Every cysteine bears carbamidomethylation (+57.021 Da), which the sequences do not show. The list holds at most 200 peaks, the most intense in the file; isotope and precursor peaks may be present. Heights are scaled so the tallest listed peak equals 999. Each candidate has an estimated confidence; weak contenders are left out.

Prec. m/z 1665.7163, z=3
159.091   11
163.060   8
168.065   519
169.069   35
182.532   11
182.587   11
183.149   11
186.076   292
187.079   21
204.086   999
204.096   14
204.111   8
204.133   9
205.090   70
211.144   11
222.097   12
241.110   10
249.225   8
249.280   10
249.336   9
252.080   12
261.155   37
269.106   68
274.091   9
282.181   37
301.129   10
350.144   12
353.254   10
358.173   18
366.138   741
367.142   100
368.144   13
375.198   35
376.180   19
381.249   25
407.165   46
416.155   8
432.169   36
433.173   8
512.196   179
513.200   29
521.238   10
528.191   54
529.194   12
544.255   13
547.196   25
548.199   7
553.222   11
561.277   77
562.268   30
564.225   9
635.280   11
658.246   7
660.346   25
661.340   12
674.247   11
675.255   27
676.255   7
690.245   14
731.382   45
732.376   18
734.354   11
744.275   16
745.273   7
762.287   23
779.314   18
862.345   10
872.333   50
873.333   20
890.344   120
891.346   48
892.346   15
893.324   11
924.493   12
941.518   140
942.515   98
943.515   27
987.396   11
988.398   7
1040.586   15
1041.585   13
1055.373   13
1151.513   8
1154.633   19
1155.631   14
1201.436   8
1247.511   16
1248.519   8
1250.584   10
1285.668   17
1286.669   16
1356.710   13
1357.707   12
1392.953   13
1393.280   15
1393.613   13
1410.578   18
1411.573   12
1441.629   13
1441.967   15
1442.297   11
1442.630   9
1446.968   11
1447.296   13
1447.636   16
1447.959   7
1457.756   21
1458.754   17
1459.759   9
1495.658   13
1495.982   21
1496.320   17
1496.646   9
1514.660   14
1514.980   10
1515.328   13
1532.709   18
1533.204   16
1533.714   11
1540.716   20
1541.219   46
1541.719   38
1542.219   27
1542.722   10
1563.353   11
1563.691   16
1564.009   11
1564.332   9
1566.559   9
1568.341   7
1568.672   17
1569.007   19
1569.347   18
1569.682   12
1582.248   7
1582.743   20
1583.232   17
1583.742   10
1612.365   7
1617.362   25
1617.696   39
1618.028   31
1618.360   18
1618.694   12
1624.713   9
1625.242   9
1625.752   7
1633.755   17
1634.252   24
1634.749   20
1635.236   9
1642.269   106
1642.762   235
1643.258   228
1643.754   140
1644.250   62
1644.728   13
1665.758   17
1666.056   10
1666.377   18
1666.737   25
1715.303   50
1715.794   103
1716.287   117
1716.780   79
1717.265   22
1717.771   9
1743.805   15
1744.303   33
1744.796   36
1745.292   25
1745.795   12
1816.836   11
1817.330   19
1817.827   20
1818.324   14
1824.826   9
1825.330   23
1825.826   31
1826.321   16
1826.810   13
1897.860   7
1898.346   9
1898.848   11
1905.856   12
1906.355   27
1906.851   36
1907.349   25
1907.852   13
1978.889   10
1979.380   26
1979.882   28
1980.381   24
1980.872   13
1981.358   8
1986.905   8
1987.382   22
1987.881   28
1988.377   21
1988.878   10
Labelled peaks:
  204.086 HexNAc oxonium
  366.138 HexHexNAc oxonium
  168.065 HexNAc-2H2O oxonium
  186.076 HexNAc-H2O oxonium
  1642.762 Y1++ iso1
  1643.258 Y1++ iso2
  512.196 HexHexNAcFuc oxonium
  1643.754 Y1++ iso3
  941.518 y9
  890.344 b7
  1642.269 Y1++
  367.142 HexHexNAc oxonium iso1
  942.515 y9 iso1
  561.277 y5
  269.106 b2
  528.191 Hex2HexNAc oxonium
  872.333 b7-H2O
  891.346 b7 iso1
  1541.219 Y0++ iso1
  731.382 y7
  1541.719 Y0++ iso2
  261.155 y3
  282.181 internal PIA
  1906.851 Y4++ iso2
  432.169 b3
  1744.796 Y2++ iso2
  169.069 HexNAc-2H2O oxonium iso1
  375.198 y4
  1744.303 Y2++ iso1
  513.200 HexHexNAcFuc oxonium iso1
  675.255 b5
  943.515 y9 iso2
  1906.355 Y4++ iso1
  1542.219 Y0++ iso3
  660.346 y6
  381.249 internal VPIA
  547.196 b4
  1745.292 Y2++ iso3
  1907.349 Y4++ iso3
  762.287 b6
  1457.756 y14
  187.079 HexNAc-H2O oxonium iso1
  873.333 b7-H2O iso1
  1817.827 Y2+Fuc++ iso2
  1540.716 Y0++
  1817.330 Y2+Fuc++ iso1
  1154.633 y11
  358.173 y4-NH3
  1410.578 b11
  1285.668 y12
  1458.754 y14 iso1
  1286.669 y12 iso1
  1247.511 b10
  744.275 b6-H2O
  1040.586 y10
  892.346 b7 iso2
  1743.805 Y2++
  1818.324 Y2+Fuc++ iso3
  1155.631 y11 iso1
  368.144 HexHexNAc oxonium iso2
  544.255 y5-NH3
  1356.710 y13
  1041.585 y10 iso1
  529.194 Hex2HexNAc oxonium iso1
  1411.573 b11 iso1
  1357.707 y13 iso1
  1905.856 Y4++
  924.493 y9-NH3
  635.280 internal PPYYN
  159.091 immonium W
  734.354 internal PPYYNV
  183.149 internal PI-CO
  987.396 b8
  211.144 internal PI
  1816.836 Y2+Fuc++
  862.345 a7
  521.238 internal PPYY
  301.129 internal HY
  1459.759 y14 iso2
  416.155 internal HYD
  1248.519 b10 iso1
  433.173 b3 iso1
  988.398 b8 iso1
  676.255 b5 iso1
  745.273 b6-H2O iso1
  548.199 b4 iso1
Peptide candidates:
1. MHYDQSQPPYYNVTAMNVPIAVWNGGK carrying about 1915 Da of N-glycan of unsettled composition | 90%
Neutral mass: 4994.127 Da

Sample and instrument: Proteins were proteolysed with trypsin. Fragmentation used: HCD.